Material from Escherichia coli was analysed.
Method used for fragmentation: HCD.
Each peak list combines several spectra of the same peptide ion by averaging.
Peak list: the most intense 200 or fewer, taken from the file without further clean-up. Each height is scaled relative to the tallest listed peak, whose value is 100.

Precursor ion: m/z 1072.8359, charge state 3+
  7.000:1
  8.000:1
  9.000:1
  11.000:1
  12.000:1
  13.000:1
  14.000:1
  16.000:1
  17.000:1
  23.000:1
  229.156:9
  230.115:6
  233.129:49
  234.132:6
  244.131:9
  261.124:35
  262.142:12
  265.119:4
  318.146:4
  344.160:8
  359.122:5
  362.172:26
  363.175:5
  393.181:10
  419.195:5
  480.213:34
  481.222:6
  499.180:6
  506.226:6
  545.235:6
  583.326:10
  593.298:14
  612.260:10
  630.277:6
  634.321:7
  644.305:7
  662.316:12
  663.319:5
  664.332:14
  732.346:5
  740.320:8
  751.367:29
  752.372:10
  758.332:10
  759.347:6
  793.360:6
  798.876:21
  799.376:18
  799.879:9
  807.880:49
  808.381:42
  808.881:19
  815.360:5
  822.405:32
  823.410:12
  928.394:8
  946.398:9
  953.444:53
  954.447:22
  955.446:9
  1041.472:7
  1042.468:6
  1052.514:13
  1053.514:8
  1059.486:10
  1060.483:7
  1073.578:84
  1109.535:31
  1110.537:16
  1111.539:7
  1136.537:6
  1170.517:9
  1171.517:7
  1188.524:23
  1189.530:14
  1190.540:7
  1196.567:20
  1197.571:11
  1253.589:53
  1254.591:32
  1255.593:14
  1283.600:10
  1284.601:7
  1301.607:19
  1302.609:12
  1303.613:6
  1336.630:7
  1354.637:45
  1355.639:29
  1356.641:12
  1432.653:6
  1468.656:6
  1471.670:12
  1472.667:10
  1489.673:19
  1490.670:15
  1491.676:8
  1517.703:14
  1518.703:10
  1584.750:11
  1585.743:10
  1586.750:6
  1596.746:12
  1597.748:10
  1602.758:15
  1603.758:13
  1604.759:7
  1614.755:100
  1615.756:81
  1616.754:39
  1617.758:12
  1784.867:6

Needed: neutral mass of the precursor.
The expression (m/z − 1.00728) × 3 evaluates to 3215.486 Da.

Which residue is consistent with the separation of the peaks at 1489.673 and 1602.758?
Difference 113.085, in line with leucine or isoleucine (L/I) (residue mass 113.084).

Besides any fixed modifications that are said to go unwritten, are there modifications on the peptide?
No, none to report.

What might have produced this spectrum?
GGEDGTLQGMLELMGLPYTGSGVMASALSMDK
Probability: 99%

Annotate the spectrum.
int ASA = 230.115 | int PY-28 = 233.129 | int PY-28 iso1 = 234.132 | y2-18 = 244.131 | int PY = 261.124 | y2 = 262.142 | int YT = 265.119 | int PYT-18 = 344.160 | b4 = 359.122 | int PYT = 362.172 | int PYT iso1 = 363.175 | y3 = 393.181 | int PYTG = 419.195 | y4 = 480.213 | y4 iso1 = 481.222 | b6-18 = 499.180 | int PYTGS = 506.226 | y5 = 593.298 | b7-18 = 612.260 | b7 = 630.277 | y6 = 664.332 | b8-18 = 740.320 | y7 = 751.367 | y7 iso1 = 752.372 | b8 = 758.332 | y15^2+ = 759.347 | y16-18^2+ = 798.876 | y16-18^2+ iso1 = 799.376 | y16-18^2+ iso2 = 799.879 | y16^2+ = 807.880 | y16^2+ iso1 = 808.381 | y16^2+ iso2 = 808.881 | b9 = 815.360 | y8 = 822.405 | y8 iso1 = 823.410 | b10-18 = 928.394 | b10 = 946.398 | y9 = 953.444 | y9 iso1 = 954.447 | y9 iso2 = 955.446 | b11-18 = 1041.472 | b11-18 iso1 = 1042.468 | y10 = 1052.514 | y10 iso1 = 1053.514 | b11 = 1059.486 | b11 iso1 = 1060.483 | y11 = 1109.535 | y11 iso1 = 1110.537 | y11 iso2 = 1111.539 | b12-18 = 1170.517 | b12-18 iso1 = 1171.517 | b12 = 1188.524 | b12 iso1 = 1189.530 | b12 iso2 = 1190.540 | y12 = 1196.567 | y12 iso1 = 1197.571 | y13 = 1253.589 | y13 iso1 = 1254.591 | y13 iso2 = 1255.593 | b13-18 = 1283.600 | b13-18 iso1 = 1284.601 | b13 = 1301.607 | b13 iso1 = 1302.609 | b13 iso2 = 1303.613 | y14-18 = 1336.630 | y14 = 1354.637 | y14 iso1 = 1355.639 | y14 iso2 = 1356.641 | b14 = 1432.653 | b15-18 = 1471.670 | b15-18 iso1 = 1472.667 | b15 = 1489.673 | b15 iso1 = 1490.670 | b15 iso2 = 1491.676 | y15 = 1517.703 | y15 iso1 = 1518.703 | b16-18 = 1584.750 | b16-18 iso1 = 1585.743 | b16-18 iso2 = 1586.750 | y16-18 = 1596.746 | y16-18 iso1 = 1597.748 | b16 = 1602.758 | b16 iso1 = 1603.758 | b16 iso2 = 1604.759 | y16 = 1614.755 | y16 iso1 = 1615.756 | y16 iso2 = 1616.754 | y16 iso3 = 1617.758 | y18 = 1784.867

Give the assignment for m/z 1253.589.
m/z 1253.589 is identified as y13, representing the last 13 residues (GSGVMASALSMDK), charge 1+.

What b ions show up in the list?
b4, b7, b8, b9, b10, b11, b12, b13, b14, b15 and b16.

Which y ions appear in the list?
y2, y3, y4, y5, y6, y7, y8, y9, y10, y11, y12, y13, y14, y15, y16 and y18.

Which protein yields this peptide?
D-alanine--D-alanine ligase B (ddlB, P07862), residues 66 to 97.